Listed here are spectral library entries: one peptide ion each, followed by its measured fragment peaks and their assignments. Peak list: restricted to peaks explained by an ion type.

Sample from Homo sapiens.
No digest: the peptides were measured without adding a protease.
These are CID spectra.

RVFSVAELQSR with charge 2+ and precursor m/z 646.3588
239.148; 6% <b2-NH3>
503.291; 39% <y4>
589.343; 12% <b5>
637.359; 14% <prec-H2O++>
637.847; 100% <prec-NH3++>
789.426; 46% <b7>
889.472; 10% <y8>
902.508; 18% <b8>
1036.534; 26% <y9>
1135.609; 21% <y10>
Confidence: very high, 99%

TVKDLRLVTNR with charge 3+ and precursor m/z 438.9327
173.128; 18% <a2>
175.118; 5% <y1>
201.123; 3% <b2>
244.129; 5% <KD internal>
270.192; 5% <LR internal>
329.219; 5% <b3>
371.224; 3% <y6-NH3++>
372.227; 7% <y9+++>
373.184; 3% <y3-NH3>
379.737; 2% <y6++>
390.211; 5% <y3>
426.237; 7% <b4-H2O>
427.270; 5% <y7-H2O++>
427.766; 22% <y7-NH3++>
432.927; 2% <prec-H2O+++>
436.279; 7% <y7++>
444.244; 17% <b4>
482.344; 3% <LRLV internal>
489.278; 3% <y4>
493.792; 15% <y8++>
557.839; 100% <y9++>
602.364; 14% <y5>
607.378; 2% <y10++>
607.880; 3% <y10++ isotope>
741.444; 2% <y6-NH3>
Confidence: very high, 99%

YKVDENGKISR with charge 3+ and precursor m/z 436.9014
292.167; 13% <b2>
337.700; 6% <y6++>
375.237; 12% <y3>
382.550; 4% <y10+++>
393.218; 7% <y7-H2O++>
402.226; 10% <y7++>
431.231; 6% <prec-NH3+++>
459.740; 15% <y8++>
506.267; 4% <b4>
509.270; 100% <y9++>
573.323; 6% <y10++>
573.823; 8% <y10++ isotope>
Confidence: very high, 99%